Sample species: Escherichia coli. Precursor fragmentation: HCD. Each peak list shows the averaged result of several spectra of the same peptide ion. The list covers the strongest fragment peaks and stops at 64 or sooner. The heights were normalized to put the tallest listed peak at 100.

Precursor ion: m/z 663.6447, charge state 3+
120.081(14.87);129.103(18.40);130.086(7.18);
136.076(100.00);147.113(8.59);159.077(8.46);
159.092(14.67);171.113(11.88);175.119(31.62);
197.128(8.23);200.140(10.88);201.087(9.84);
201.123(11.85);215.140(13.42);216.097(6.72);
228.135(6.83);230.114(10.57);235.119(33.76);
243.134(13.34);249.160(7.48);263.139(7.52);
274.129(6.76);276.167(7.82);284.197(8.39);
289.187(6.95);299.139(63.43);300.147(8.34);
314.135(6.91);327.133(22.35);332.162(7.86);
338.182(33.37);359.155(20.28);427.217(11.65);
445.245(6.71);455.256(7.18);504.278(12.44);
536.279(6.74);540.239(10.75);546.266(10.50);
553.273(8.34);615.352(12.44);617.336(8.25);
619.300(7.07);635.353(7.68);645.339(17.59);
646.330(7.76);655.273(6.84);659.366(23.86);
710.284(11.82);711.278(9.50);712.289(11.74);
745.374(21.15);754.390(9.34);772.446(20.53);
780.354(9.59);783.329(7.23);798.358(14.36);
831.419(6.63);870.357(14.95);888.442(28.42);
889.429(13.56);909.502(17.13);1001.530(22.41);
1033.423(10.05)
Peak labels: 175.119 y(1) +R | 338.182 y(2) +Y | 540.239 y(4) +SD | 655.273 y(5) +D | 712.289 y(6) +G | 783.329 y(7) +A | 870.357 y(8) +S | 1033.423 y(9) +Y | 171.113 b(2) +VA | 284.197 b(3) +I | 216.097 int. SAG | 136.076 imm. Y
Rank 1: VAIVTSDGNVYSAGDSDYR (99%)
Chemical formula: C84H129N23O33 | Monoisotopic mass: 1987.9123 Da | Backbone bonds with an ion: 10 of 18 | Order not fixed by the main ion series: V1-A2, V4-V10, S16-D17